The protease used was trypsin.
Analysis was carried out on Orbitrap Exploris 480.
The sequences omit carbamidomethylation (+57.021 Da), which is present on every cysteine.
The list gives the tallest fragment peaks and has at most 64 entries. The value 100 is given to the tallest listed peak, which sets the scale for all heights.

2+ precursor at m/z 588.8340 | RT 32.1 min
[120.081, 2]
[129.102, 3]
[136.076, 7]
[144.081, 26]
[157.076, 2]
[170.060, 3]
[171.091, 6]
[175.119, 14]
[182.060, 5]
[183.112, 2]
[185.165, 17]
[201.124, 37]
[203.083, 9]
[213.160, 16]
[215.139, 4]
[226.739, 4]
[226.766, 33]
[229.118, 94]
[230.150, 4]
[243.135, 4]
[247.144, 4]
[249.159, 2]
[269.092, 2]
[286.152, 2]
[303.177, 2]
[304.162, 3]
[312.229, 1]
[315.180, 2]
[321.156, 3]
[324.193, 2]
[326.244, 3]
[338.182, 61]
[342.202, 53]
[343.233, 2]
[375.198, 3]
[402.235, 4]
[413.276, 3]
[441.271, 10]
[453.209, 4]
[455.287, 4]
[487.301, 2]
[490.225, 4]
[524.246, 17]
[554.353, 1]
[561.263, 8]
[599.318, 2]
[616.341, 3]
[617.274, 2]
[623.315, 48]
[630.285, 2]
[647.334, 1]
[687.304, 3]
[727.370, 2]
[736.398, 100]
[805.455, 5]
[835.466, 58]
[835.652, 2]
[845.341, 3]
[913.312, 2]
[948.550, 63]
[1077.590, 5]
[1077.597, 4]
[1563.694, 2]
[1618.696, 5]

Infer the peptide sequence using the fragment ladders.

For precursor m/z 588.8340 and charge 2+: neutral mass 1175.653 Da.

The y series goes from the C-terminus, and its starting value is water plus a proton (19.018):
y1 175.119: +156.101 = R
y2 338.182: +163.063 = Y
y3 453.209: +115.027 = D
y4 524.246: +71.037 = A
y5 623.315: +99.069 = V
y6 736.398: +113.083 = L/I
y7 835.466: +99.068 = V
y8 948.550: +113.084 = L/I
y9 1077.597: +129.047 = E
Spacing between the final y ion and MH+: 99.06 = V

b ladder, starting at 1.007 for a proton, read from the N-terminus:
b2 229.118: +228.111 = a gap that fits D + L/I, or E + V, or M + P (order open)
b3 342.202: +113.084 = L/I
b4 441.271: +99.069 = V
b5 554.353: +113.082 = L/I

The matching peptide is VELVIVADYR; 1175.655 Da is its calculated mass. The ladders do not distinguish L from I.

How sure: 99%
Marked peaks: {"Imm-Y": 136.076, "y1": 175.119, "int. LV-CO": 185.165, "a2": 201.124, "int. LV": 213.160, "int. EL-CO": 215.139, "b2": 229.118, "int. EL": 243.135, "int. VIV": 312.229, "y2-NH3": 321.156, "b3-H2O": 324.193, "int. LVI": 326.244, "y2": 338.182, "b3": 342.202, "a4": 413.276, "b4": 441.271, "y3": 453.209, "int. ELVI": 455.287, "y4": 524.246, "b5": 554.353, "y5": 623.315, "y6": 736.398, "y7": 835.466, "y8": 948.550, "y9": 1077.597}